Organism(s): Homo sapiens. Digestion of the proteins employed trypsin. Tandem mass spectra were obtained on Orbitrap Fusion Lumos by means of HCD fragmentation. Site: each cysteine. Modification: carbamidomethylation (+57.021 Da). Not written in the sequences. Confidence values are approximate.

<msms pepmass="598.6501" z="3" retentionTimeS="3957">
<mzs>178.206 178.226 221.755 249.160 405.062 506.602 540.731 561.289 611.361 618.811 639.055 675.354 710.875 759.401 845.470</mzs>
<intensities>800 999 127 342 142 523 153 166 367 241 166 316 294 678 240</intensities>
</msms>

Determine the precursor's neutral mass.
With 1.00728 as the proton mass, (m/z − 1.00728) × 3 = 1792.928 Da.

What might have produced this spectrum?
- YLPALDEFPHPPK(+114.04)R, probability 0.99

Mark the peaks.
y4 at 611.361; y6 at 845.470; y8 2+ at 561.289; y9 2+ at 618.811; y10 2+ at 675.354; y11 2+ at 710.875; y12 2+ at 759.401; y12 3+ at 506.602; a2 at 249.160